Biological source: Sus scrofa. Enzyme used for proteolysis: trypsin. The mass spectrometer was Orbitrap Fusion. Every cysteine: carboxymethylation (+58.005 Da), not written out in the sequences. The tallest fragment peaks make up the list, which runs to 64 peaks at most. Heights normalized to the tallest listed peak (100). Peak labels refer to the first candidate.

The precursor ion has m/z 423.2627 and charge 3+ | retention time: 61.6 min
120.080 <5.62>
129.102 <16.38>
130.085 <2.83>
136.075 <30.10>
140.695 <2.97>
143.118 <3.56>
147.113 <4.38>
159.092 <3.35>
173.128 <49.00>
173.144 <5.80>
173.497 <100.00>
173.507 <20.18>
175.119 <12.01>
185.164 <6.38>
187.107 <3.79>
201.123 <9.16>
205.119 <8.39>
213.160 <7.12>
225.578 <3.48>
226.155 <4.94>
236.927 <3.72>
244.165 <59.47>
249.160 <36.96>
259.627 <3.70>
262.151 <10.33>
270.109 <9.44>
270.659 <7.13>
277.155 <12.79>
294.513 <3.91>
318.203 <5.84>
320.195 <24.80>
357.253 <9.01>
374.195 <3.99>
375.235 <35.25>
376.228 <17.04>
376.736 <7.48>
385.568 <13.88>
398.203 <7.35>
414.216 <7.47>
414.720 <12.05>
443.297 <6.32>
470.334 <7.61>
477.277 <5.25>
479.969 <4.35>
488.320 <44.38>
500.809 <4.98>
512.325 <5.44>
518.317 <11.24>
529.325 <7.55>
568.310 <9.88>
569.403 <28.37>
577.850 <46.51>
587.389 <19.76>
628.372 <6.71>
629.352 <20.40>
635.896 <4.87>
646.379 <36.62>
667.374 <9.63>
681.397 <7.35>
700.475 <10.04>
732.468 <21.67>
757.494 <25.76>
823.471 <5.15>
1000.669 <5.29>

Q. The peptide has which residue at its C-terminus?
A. It is arginine (R).

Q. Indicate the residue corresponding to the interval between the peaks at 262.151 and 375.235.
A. Spacing 113.084 -> leucine or isoleucine (L/I), residue mass 113.084.

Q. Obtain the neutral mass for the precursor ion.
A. 1266.766 Da, which is the difference m/z − 1.00728 multiplied by 3.

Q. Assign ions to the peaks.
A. y1 at 175.119, y2 at 262.151, internal-PGD at 270.109, y3 at 375.235, y11(3+) at 385.568, internal-PGDK at 398.203, y8(2+) at 443.297, y4 at 488.320, y9(2+) at 500.809, y10(2+) at 529.325, b6 at 568.310, y11(2+) at 577.850, y5 at 587.389, b7 at 681.397, y6 at 700.475, y7 at 757.494

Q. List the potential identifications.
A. {"LPGDKGLVLLSR": "99%"}